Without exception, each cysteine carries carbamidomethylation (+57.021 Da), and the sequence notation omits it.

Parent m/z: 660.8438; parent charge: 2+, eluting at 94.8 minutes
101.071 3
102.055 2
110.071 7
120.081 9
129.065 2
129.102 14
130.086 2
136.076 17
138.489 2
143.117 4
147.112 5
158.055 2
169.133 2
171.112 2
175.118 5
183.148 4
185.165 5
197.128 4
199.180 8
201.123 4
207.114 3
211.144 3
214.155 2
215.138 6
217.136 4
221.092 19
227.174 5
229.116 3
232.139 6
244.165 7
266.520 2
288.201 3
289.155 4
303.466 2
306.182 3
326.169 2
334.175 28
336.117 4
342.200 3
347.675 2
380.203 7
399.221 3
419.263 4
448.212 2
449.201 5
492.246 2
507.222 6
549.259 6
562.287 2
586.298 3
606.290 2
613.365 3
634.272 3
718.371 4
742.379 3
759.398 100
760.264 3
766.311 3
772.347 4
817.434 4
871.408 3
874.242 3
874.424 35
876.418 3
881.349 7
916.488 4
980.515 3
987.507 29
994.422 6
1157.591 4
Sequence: YGIIDPLTSEGR (confidence 0.99)
Mods: none
Chemical formula: C58H93N15O20
Mass error: +0.7 ppm
Intensity explained: 66%
Backbone bonds with an ion: 8 of 11
Taxon: Bacillus atrophaeus
Order taken from the database: Y1-G2, P6-L7, S9-E10
Annotated peaks:
mz,ion
102.055,imm E
136.076,imm Y
143.117,int. GI-CO
171.112,int. GI
175.118,y1
183.148,int. PL-CO
197.128,int. LT-H2O
199.180,int. II-CO
201.123,int. ID-CO
211.144,int. PL
215.138,int. LT
221.092,b2
227.174,int. II
229.116,int. ID
232.139,y2
306.182,a3
326.169,int. IDP
334.175,b3
342.200,int. IID
380.203,y7++
399.221,int. GIID
448.212,y4
549.259,y5
562.287,b5
742.379,y7-NH3
759.398,y7
874.424,y8
987.507,y9

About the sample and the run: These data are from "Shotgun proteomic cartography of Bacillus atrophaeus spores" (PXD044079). Biological source: Bacillus atrophaeus ATCC 9372. Sample conditions: strain: ATCC 9372; material: spores; extract: SDS-PAGE single band, trypsin digest. Digestion protease: trypsin. Spectra were acquired on Q Exactive HF.